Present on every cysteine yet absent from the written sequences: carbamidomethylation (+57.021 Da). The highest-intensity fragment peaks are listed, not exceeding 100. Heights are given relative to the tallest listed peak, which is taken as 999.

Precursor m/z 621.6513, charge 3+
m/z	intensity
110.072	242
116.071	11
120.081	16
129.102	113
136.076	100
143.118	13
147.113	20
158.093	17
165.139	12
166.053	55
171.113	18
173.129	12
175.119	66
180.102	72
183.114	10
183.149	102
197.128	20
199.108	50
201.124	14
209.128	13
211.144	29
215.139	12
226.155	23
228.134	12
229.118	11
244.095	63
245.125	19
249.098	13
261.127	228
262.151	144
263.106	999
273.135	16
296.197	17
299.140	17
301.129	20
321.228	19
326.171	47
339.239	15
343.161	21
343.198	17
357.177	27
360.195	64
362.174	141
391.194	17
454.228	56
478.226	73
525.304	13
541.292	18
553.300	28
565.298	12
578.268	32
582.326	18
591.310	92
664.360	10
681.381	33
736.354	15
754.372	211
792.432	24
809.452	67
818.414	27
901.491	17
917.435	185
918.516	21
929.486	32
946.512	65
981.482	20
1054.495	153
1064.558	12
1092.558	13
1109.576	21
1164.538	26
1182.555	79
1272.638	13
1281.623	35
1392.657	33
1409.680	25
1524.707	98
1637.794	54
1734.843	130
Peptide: KPIDQVQHYYLSESR 99%
Chemical formula: C83H127N23O26 | Calculated mass: 1861.9323 Da | Explained intensity: 56% | Bonds covered: 14 of 14 | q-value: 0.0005 | Observed mass: 1861.932 Da | Stretches of unproven order: none
Peak assignments: imm H 110.072, y6 754.372, y7 917.435, y8 1054.495, y2 262.151, y14 1734.843, internal PI-CO 183.149, imm Y 136.076, y12 1524.707, y5 591.310, y9 1182.555, y4 478.226, b7 809.452, y1 175.119, b8 946.512, internal DQ 244.095, internal PIDQ 454.228, y13 1637.794, internal PID 326.171, y10 1281.623, y11-NH3 1392.657, b8-NH3 929.486, internal PI 211.144, internal PIDQV 553.300, internal IDQ 357.177, y9-H2O 1164.538, y11 1409.680, b7-NH3 792.432, b2 226.155, internal DQV 343.161, a8 918.516, b9 1109.576, internal HY 301.129, y2-NH3 245.125, b3-H2O 321.228, b5 582.326, y1-NH3 158.093, y3 391.194, internal HY-CO 273.135, b3 339.239, internal LS 201.124, b9-NH3 1092.558, b2-NH3 209.128, b10 1272.638, internal QV 228.134, b5-NH3 565.298, internal LS-CO 173.129, internal ID 229.118, internal LS-H2O 183.114

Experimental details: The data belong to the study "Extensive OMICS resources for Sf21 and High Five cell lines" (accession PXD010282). Species in the dataset: Spodoptera frugiperda and Trichoplusia ni. Recorded for this sample: strain: Sf21; material: cells; extract: tryptic peptides, high pH reversed-phase prefractionated; method: MaxQuant Andromeda peak list, HCD FTMS. The protease here was trypsin. Multiply charged fragments may be listed at their singly charged m/z, since the data were charge-deconvoluted.